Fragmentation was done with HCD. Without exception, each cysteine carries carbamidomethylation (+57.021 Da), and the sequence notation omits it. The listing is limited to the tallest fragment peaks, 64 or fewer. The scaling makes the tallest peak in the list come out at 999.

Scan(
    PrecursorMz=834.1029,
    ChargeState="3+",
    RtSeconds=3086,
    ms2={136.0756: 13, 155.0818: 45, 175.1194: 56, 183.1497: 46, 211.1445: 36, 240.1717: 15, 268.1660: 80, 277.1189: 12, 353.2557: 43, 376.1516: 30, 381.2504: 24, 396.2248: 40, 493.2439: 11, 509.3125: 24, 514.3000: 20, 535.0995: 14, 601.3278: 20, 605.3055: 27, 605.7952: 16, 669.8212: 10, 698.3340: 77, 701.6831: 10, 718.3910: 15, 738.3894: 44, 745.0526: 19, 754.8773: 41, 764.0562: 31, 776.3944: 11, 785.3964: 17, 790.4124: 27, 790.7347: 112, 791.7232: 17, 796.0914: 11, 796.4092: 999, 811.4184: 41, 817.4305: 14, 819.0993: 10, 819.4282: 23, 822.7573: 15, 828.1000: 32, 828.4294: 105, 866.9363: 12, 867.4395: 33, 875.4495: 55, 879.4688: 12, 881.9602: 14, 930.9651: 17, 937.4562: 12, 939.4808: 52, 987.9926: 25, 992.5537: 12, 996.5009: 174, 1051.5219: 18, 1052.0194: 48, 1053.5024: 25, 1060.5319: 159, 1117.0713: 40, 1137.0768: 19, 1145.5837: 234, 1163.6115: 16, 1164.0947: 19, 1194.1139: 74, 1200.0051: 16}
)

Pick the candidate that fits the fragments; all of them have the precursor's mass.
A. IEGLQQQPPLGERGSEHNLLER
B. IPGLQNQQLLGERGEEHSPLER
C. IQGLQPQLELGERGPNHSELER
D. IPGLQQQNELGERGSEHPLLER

Answer: B (IPGLQNQQLLGERGEEHSPLER). A count of matched b and y ions gives 3 for A, 26 for B, 3 for C and 14 for D.

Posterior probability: 0.99
Ion assignments: y21+++ at 796.41; y20++ at 1145.58; y17++ at 996.50; y18++ at 1060.53; parent-NH3+++ at 828.43; b3 at 268.17; y12++ at 698.33; y21++ at 1194.11; y1 at 175.12; y15++ at 875.45; y16++ at 939.48; y18-NH3++ at 1052.02; a2 at 183.15; PG internal at 155.08; y6 at 738.39; a4 at 353.26; y13++ at 754.88; y14++ at 811.42; y19++ at 1117.07; PGLQ internal at 396.22; b2 at 211.14; y7 at 867.44; parent-H2O+++ at 828.10; y20+++ at 764.06; y10++ at 605.31; y17-NH3++ at 987.99; y9 at 1053.50; b5 at 509.31; b4 at 381.25; y4 at 514.30; y5 at 601.33; y20-NH3++ at 1137.08; y19+++ at 745.05; y18-H2O++ at 1051.52; y16-NH3++ at 930.97; a3 at 240.17; b16++ at 881.96; b15++ at 817.43; b9 at 992.55; y15-NH3++ at 866.94; b8 at 879.47; y11++ at 669.82